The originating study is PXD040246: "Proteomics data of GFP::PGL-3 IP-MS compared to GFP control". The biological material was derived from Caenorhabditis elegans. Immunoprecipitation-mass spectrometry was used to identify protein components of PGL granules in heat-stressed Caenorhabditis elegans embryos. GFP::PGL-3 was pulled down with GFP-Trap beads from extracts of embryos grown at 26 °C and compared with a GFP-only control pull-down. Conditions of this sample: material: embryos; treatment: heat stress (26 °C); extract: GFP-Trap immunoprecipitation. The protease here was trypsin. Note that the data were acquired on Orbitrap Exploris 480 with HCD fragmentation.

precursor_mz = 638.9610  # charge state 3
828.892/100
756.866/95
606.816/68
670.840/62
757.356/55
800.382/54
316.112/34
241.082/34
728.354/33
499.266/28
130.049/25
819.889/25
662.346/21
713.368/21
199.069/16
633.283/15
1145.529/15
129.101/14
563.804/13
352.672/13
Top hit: [Acetyl]-SEGSGDQSQQRPWASPR
Est. probability: 0.99
Monoisotopic mass: 1913.8616 Da
Error: -0.2 ppm
Matched intensity: 80%
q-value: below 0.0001
Protein: Bromodomain-containing protein bet-1 (bet-1, Q95Y80)
Residues: 2-18
Neutral mass: 1913.861 Da
Residues the ladder does not order: S8-Q9, Q10-R11, P12-R17
Interpreted peaks: 130.049 -> b1, 241.082 -> b2-H2O, 316.112 -> b3, 499.266 -> y8 2+, 606.816 -> y10 2+, 633.283 -> precursor-NH3 3+, 670.840 -> y11 2+, 713.368 -> y6, 728.354 -> y12 2+, 756.866 -> y13 2+, 800.382 -> y14 2+, 819.889 -> y15-H2O 2+, 828.892 -> y15 2+